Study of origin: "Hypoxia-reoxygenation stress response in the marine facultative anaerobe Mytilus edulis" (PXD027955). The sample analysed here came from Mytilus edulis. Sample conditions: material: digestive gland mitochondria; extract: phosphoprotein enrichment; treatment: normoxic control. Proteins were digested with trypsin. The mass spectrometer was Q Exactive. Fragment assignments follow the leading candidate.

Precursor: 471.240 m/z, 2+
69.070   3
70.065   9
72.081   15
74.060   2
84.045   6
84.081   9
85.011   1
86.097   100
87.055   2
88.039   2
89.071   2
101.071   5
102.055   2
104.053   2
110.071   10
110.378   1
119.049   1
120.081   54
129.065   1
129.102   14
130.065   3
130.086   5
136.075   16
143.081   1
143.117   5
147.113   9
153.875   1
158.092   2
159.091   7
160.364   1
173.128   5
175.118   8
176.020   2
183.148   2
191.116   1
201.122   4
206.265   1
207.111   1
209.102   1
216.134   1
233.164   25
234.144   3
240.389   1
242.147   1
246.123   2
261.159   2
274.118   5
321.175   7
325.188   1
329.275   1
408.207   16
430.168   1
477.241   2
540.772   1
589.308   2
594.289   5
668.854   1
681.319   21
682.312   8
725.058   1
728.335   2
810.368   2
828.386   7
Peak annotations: 147.113 y1 +K, 234.144 y2 +S, 321.175 y3 +S, 408.207 y4 +S, 594.289 y5 +W, 681.319 y6 +S, 828.386 y7 +F, 261.159 b2 +IF, 129.102 y1-18, 130.086 y1-17, 216.134 y2-18, 810.368 y7-18, 233.164 a2, 246.123 internal-SW-28, 274.118 internal-SW, 84.081 imm(K-17), 86.097 imm(L/I), 120.081 imm(F), 159.091 imm(W)
ID: IFSWSSSK - confident, 99%
Modified residues: none; Elemental formula: C44H64N10O13; Calculated mass: 940.4654 Da; Share of listed intensity explained: 67%; Protein: Uncharacterized protein (MEDL_51975, A0A8S3U0B4); Location: 231-238; Species: Mytilus edulis; Neutral mass: 940.465 Da